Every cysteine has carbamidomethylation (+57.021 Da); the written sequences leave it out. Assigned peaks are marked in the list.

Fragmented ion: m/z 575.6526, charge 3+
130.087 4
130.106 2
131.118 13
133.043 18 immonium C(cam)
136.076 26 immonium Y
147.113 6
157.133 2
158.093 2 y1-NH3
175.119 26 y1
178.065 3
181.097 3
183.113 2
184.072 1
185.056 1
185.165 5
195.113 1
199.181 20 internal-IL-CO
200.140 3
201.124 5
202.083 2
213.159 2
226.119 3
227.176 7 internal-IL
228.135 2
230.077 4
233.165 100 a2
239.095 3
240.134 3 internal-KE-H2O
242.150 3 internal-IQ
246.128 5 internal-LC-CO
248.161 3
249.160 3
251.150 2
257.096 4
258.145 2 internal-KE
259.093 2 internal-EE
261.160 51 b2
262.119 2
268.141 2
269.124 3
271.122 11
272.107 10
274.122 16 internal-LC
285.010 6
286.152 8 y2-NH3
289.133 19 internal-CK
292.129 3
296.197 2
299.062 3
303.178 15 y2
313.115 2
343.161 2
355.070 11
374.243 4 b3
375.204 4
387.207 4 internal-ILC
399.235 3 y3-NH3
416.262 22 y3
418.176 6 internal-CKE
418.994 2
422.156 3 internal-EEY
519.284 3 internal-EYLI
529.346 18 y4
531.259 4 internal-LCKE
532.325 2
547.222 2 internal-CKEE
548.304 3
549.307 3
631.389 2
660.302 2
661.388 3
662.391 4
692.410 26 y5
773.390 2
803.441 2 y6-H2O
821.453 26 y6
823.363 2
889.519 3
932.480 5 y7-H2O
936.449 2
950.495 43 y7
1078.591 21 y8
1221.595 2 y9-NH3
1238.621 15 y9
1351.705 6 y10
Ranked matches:
- IFILCKEEYLIQR (confident)
Modifications: only the fixed ones; Theoretical neutral mass: 1723.9331 Da; Matched intensity: 76%; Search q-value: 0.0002; Residues whose order the peaks leave open: I1-F2

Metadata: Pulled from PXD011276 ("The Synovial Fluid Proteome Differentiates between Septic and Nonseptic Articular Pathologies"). The sample was obtained from Equus caballus. Sample details: material: synovial fluid; health: healthy; collection: post mortem, abattoir; extract: ProteoMiner low-abundance protein enrichment, on-bead tryptic digest. Digestion enzyme: trypsin. MS/MS acquired on Q Exactive.